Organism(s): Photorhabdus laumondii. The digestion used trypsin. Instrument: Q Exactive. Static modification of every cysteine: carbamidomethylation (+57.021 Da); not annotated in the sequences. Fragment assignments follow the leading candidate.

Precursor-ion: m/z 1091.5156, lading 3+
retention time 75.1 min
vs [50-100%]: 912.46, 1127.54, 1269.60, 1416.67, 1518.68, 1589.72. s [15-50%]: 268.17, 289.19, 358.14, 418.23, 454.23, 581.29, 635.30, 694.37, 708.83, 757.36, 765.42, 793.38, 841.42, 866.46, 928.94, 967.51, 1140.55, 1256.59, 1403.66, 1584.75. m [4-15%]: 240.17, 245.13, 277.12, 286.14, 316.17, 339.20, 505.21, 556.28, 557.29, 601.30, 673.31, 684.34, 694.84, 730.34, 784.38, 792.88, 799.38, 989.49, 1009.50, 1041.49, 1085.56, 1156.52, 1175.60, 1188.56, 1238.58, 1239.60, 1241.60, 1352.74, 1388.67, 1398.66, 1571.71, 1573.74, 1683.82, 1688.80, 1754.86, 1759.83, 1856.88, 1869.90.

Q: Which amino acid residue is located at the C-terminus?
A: The residue is lysine (K).

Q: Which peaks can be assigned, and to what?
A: 289.19 y3 +AAK; 418.23 y4 +E; 581.29 y5 +Y; 765.42 y7 +AL; 866.46 y8 +T; 967.51 y9 +T; 1127.54 y10 +C; 1256.59 y11 +E; 1403.66 y12 +F; 1518.68 y13 +D; 1589.72 y14 +A; 1688.80 y15 +V; 1759.83 y16 +A; 1856.88 y17 +P; 928.94 y17^2; 286.14 b3 +LDG; 557.29 b6 +ASL; 841.42 b8 +HF; 912.46 b9 +A; 1140.55 b11 +PM; 1269.60 b12 +E; 635.30 b12^2; 1416.67 b13 +F; 708.83 b13^2; 757.36 b14^2 +P; 1584.75 b15 +A; 792.88 b15^2; 1683.82 b16 +V; 1754.86 b17 +A; 1869.90 b18 +D; 1238.58 y11-18; 1571.71 y14-18; 1398.66 b13-18; 1241.60 a12; 1388.67 a13; 245.13 int(FP); 268.17 int(PAV); 277.12 int(EF); 316.17 int(FAP); 339.20 int(PAVA); 358.14 int(PME); 454.23 int(PAVAD); 505.21 int(PMEF); 601.30 int(PAVADF); 673.31 int(PMEFPA); 793.38 b15^2 isotope; 1239.60 y11-18 isotope

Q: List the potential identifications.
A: {"LDGASLHFAPMEFPAVADFECTTALYEAAK": "very high"}

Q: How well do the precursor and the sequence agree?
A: The error is +1.3 ppm, given a calculated m/z of 1091.5141.

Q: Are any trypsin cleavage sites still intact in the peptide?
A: No.